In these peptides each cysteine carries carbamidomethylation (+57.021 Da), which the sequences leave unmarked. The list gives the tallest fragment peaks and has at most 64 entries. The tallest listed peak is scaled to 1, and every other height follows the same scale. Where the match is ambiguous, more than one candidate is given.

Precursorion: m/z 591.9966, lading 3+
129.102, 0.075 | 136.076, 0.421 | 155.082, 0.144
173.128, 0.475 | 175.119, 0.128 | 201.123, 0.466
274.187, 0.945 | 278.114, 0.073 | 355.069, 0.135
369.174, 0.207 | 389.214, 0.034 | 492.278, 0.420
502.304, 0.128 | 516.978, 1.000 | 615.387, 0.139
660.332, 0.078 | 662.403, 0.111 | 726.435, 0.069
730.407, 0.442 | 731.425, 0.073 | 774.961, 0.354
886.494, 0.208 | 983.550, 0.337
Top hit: SLNYLSLPGVDLLDVR
Probability correct: 0.99
Mods: none; Elemental formula: C80H132N20O25; Explained intensity: 72%; Source protein: Uncharacterized protein (PP_5651, A0A140FWK1); Position in protein: 71-86; Protein's organism: Pseudomonas putida; Measured neutral mass: 1772.968 Da
Assignments: Y immonium (136.076), internal-PG (155.082), a2 (173.128), y1 (175.119), b2 (201.123), y2 (274.187), internal-NY (278.114), internal-PGVD (369.174), y3 (389.214), y9(2+) (492.278), y4 (502.304), y5 (615.387), b6-18 (660.332), y6 (730.407), y8 (886.494), y9 (983.550)

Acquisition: This one is from Pseudomonas putida KT2440. Experimental condition: strain: PaW85 (KT2440 isogenic); material: whole cells; genotype: rluA deletion; medium: M9 glucose + casamino acids; time: mid-log phase. Digested with trypsin. These spectra were measured on LTQ Orbitrap XL.